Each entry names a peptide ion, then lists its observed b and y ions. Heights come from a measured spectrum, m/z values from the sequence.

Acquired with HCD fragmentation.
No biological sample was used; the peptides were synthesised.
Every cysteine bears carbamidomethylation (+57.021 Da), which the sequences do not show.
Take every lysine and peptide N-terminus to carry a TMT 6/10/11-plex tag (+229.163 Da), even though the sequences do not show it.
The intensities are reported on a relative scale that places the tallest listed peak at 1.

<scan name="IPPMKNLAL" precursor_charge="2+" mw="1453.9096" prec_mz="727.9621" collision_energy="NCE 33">
<peak_mz>343.254 1112.670 556.839 662.415 626.896 570.354 1015.617 440.307 508.312 787.524</peak_mz>
<relInt>1.000 0.907 0.741 0.148 0.111 0.056 0.056 0.037 0.037 0.019</relInt>
<assignment>"b1" "y8" "y8^2" "b8^2" "b7^2" "b6^2" "y7" "b2" "y7^2" "y5"</assignment>
</scan>

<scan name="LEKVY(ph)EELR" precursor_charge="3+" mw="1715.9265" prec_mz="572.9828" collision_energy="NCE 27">
<peak_mz>715.373 288.203 771.915 175.119 650.851 415.281 623.326 417.246 464.815 472.297 586.330 687.847 343.254</peak_mz>
<relInt>1.000 0.770 0.240 0.200 0.120 0.070 0.070 0.060 0.060 0.040 0.040 0.040 0.030</relInt>
<assignment>"b7^2" "y2" "b8^2" "y1" "b6^2" "b3^2" "y7^2" "y3" "b4^2" "b2" "b5^2" "y8^2" "b1"</assignment>
</scan>

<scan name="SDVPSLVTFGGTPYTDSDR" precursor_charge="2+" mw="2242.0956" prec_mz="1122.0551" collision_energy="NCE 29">
<peak_mz>432.229 531.298 1712.813 377.178 175.119 927.535 1316.575 828.466 853.369 1068.459 1811.881 1390.742 1415.644 1028.583 1215.528 715.382 1175.651 317.202 1866.932 1011.438 1615.760 1232.672 1528.728 492.205 628.350 954.416 1289.694 593.253</peak_mz>
<relInt>1.000 0.720 0.390 0.340 0.270 0.250 0.180 0.170 0.170 0.130 0.130 0.120 0.100 0.090 0.090 0.070 0.070 0.060 0.060 0.050 0.050 0.040 0.040 0.030 0.030 0.030 0.030 0.020</relInt>
<assignment>"b2" "b3" "y16" "y3" "y1" "b7" "y12" "b6" "y7" "y10" "y17" "b12" "y13" "b8" "y11" "b5" "b9" "b1" "b16" "y9" "y15" "b10" "y14" "y4" "b4" "y8" "b11" "y5"</assignment>
</scan>

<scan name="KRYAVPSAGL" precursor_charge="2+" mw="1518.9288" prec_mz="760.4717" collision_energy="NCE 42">
<peak_mz>444.245 538.853 189.123 630.895 666.414 132.102 587.379 694.924 1076.698 260.160 347.193 977.630</peak_mz>
<relInt>1.000 0.936 0.839 0.807 0.516 0.484 0.355 0.355 0.323 0.290 0.290 0.258</relInt>
<assignment>"y5" "b5^2" "y2" "b7^2" "b8^2" "y1" "b6^2" "b9^2" "b5" "y3" "y4" "b4"</assignment>
</scan>

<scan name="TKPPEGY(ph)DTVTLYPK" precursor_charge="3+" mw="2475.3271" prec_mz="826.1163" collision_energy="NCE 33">
<peak_mz>473.328 636.392 713.855 850.524 344.742 688.476 506.316 376.276 764.378 813.913 749.476 864.437 920.979 331.218 1002.510 1050.640 237.168 534.826 656.341 846.410 894.937 949.592 318.700 704.852 1011.624</peak_mz>
<relInt>1.000 0.340 0.260 0.220 0.200 0.190 0.170 0.140 0.140 0.140 0.110 0.100 0.060 0.040 0.040 0.040 0.030 0.030 0.030 0.030 0.030 0.030 0.020 0.010 0.010</relInt>
<assignment>"y2" "y3" "b8^2" "y5" "b2^2" "b2" "b5^2" "y1" "b9^2" "b10^2" "y4" "b11^2" "b12^2" "b1" "b13^2" "y7" "y2^2" "b6^2" "b7^2" "y12^2" "y13^2" "y6" "y3^2" "y9^2" "b5"</assignment>
</scan>

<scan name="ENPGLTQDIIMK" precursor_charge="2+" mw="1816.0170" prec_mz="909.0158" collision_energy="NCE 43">
<peak_mz>359.213 473.256 376.276 507.316 627.330 1084.547 620.400 733.484 740.414 570.308 848.511 841.462 1077.618 1344.776 976.570 1197.631 969.520 1310.715 1190.702 1247.723 1441.756</peak_mz>
<relInt>1.000 0.910 0.670 0.600 0.360 0.340 0.310 0.210 0.210 0.120 0.090 0.080 0.070 0.060 0.050 0.050 0.040 0.030 0.020 0.020 0.010</relInt>
<assignment>"b1" "b2" "y1" "y2" "b4" "b8" "y3" "y4" "b5" "b3" "y5" "b6" "y7" "y10" "y6" "b9" "b7" "b10" "y8" "y9" "b11"</assignment>
</scan>

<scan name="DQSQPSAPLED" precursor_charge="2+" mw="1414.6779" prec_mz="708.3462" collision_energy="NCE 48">
<peak_mz>688.346 345.197 560.288 473.256 134.045 872.431 785.399 263.087 376.171 943.468 856.405</peak_mz>
<relInt>1.000 0.780 0.780 0.750 0.230 0.220 0.110 0.070 0.060 0.050 0.010</relInt>
<assignment>"b4" "b1" "b3" "b2" "y1" "b6" "b5" "y2" "y3" "b7" "y8"</assignment>
</scan>

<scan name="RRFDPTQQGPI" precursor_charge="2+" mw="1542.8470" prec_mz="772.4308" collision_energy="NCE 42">
<peak_mz>229.155 804.468 565.817 286.176 386.271 542.372 740.394 689.441 414.235 501.788 629.846 658.357 1158.590 451.264 542.293 1002.568</peak_mz>
<relInt>1.000 0.525 0.263 0.250 0.188 0.163 0.163 0.150 0.087 0.087 0.062 0.037 0.037 0.025 0.025 0.025</relInt>
<assignment>"y2" "b4" "b7^2" "y3" "b1" "b2" "y7" "b3" "y4" "b6^2" "b8^2" "b9^2" "y10" "b5^2" "y5" "b6"</assignment>
</scan>

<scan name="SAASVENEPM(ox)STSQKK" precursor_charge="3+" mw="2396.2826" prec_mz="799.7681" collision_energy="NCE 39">
<peak_mz>1017.505 645.377 774.419 546.308 459.276 888.462 690.900 388.239 376.276 474.816 317.202 525.340 568.856 948.624 733.534 431.300 1136.704 1049.672 367.270 812.442 755.421 1011.514 1380.792</peak_mz>
<relInt>1.000 0.918 0.898 0.796 0.653 0.612 0.531 0.510 0.490 0.469 0.449 0.388 0.367 0.245 0.224 0.204 0.204 0.122 0.102 0.102 0.082 0.061 0.061</relInt>
<assignment>"b8" "b5" "b6" "b4" "b3" "b7" "y8^2" "b2" "y1" "y4^2" "b1" "y5^2" "y6^2" "y4" "y2" "y3^2" "y6" "y5" "y2^2" "y10^2" "y9^2" "b15^2" "y8"</assignment>
</scan>

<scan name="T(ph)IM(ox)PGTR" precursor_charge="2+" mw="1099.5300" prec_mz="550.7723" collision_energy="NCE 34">
<peak_mz>430.241 175.119 411.184 671.304 690.360 524.268 577.276 276.167 333.188 825.378 926.426</peak_mz>
<relInt>1.000 0.410 0.370 0.330 0.190 0.100 0.100 0.030 0.020 0.010 0.010</relInt>
<assignment>"y4" "y1" "b1" "b3" "y6" "b2" "y5" "y2" "y3" "b5" "b6"</assignment>
</scan>